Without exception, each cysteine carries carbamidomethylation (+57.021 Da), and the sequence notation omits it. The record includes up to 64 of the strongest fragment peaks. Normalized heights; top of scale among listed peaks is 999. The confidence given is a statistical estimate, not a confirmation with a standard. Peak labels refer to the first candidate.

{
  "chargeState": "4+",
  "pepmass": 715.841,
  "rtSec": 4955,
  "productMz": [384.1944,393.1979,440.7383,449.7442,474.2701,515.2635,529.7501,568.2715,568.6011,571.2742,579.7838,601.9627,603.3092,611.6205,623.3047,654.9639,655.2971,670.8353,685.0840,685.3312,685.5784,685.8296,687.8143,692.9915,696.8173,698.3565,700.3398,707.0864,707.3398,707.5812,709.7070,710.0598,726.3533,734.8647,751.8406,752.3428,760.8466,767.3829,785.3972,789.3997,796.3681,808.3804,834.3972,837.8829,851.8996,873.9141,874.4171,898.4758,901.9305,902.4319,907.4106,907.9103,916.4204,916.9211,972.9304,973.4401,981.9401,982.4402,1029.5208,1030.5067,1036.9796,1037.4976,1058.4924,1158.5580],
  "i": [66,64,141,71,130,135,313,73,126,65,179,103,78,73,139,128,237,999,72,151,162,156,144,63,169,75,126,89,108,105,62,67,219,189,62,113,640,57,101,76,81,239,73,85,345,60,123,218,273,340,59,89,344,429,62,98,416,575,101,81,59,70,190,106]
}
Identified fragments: 474.27 y4 | 603.31 y5 +E | 789.40 y6 +W | 1058.49 y9 +PGD | 529.75 y9^2 | 670.84 y12^2 +PGK | 734.86 y13^2 +Q | 808.38 y14^2 +M(+15.99) | 851.90 y15^2 +S | 568.27 y15^3 | 916.42 y16^2 +E | 981.94 y17^2 +M | 654.96 y17^3 | 698.36 b6 | 785.40 b7 +S | 393.20 b7^2 | 898.48 b8 +L | 449.74 b8^2 | 1029.52 b9 +M | 515.26 b9^2 | 1158.56 b10 +E | 579.78 b10^2 | 623.30 b11^2 +S | 696.82 b12^2 +M(+15.99) | 760.85 b13^2 +Q | 837.88 b15^2 +PG | 901.93 b16^2 +K | 796.37 b21^3 | 726.35 y13-17^2 | 907.41 y16-18^2 | 907.91 y16-17^2 | 972.93 y17-18^2 | 973.44 y17-17^2 | 767.38 b7-18 | 384.19 b7-18^2 | 440.74 b8-18^2 | 571.27 b10-17^2 | 687.81 b12-18^2 | 751.84 b13-18^2 | 752.34 b13-17^2 | 568.60 y15^3 iso1 | 655.30 y17^3 iso1 | 902.43 b16^2 iso1 | 916.92 y16^2 iso1 | 982.44 y17^2 iso1
ID: KGQQQQSLMESM(+15.99)QPGKPGDWELEGR - 99%
Modifications: oxidation on M12
Molecular formula: C119H190N36O42S2
Backbone bonds with an ion: 13 of 24
From protein: Rho guanine nucleotide exchange factor 33 (Arhgef33, Q8BW86)
Taxon: Mus musculus
Residues the ladder does not order: K1-Q6, P14-G15, P17-D19, L22-R25

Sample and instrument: The material is from Mus musculus. The sample: run type: fraction series; strain: C57BL/6; material: cerebellum; extract: synaptosome fraction; treatment: DSSO cross-linking; fraction: SCX fraction 19. Digested with trypsin. Measured on LTQ Orbitrap Elite (CID).